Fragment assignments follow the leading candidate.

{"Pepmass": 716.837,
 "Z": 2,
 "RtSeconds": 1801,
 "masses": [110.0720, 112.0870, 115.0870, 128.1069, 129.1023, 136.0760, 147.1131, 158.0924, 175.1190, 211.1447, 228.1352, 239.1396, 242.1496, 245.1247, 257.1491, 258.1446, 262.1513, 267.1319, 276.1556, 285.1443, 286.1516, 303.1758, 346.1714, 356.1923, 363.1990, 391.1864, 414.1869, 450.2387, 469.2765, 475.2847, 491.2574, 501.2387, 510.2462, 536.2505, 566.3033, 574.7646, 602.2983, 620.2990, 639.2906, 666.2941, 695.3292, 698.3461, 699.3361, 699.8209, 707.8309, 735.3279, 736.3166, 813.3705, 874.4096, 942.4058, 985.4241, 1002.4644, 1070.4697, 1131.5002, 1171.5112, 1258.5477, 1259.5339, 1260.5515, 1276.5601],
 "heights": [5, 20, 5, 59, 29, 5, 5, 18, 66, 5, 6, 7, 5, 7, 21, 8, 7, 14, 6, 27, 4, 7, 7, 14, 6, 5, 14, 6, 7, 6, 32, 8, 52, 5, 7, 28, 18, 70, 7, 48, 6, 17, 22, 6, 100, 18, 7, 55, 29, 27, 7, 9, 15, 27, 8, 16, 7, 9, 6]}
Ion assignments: y1 at 175.12, y2 at 262.15, y3 at 363.20, y4 at 491.26, y5 at 620.30, y6 at 735.33, y8++ at 510.25, y9++ at 574.76, y10++ at 639.29, b2 at 285.14, b3 at 414.19, b5 at 698.35, b6 at 813.37, b7 at 942.41, b8 at 1070.47, b9 at 1171.51, b10 at 1258.55, y1-NH3 at 158.09, y2-NH3 at 245.12, y3-NH3 at 346.17, y7-NH3 at 874.41, y8-NH3 at 1002.46, y8-H2O++ at 501.24, y9-NH3 at 1131.50, y10-NH3 at 1260.55, b2-H2O at 267.13, a1 at 128.11, a2 at 257.15, precursor-H2O++ at 707.83, imm R-NH3 at 112.09
Possible sequences:
1. (ac)-LEEQRDEQTSR: 90%
PTMs: acetylation on the N-terminus
Monoisotopic mass: 1431.6590 Da
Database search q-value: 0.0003
Source protein: Unconventional myosin-XVIIIa (Myo18a, Q9JMH9)
Taxon: Mus musculus
Precursor neutral mass: 1431.659 Da
Residues whose order the peaks leave open: Q4-R5

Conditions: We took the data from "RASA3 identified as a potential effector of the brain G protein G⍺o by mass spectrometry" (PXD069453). Species sampled: Mus musculus. The sample: material: whole brain lysate immunoprecipitate; treatment: control IgG IP; extract: gel plug in-gel tryptic digest. The protease here was trypsin. Acquired on Q Exactive Plus.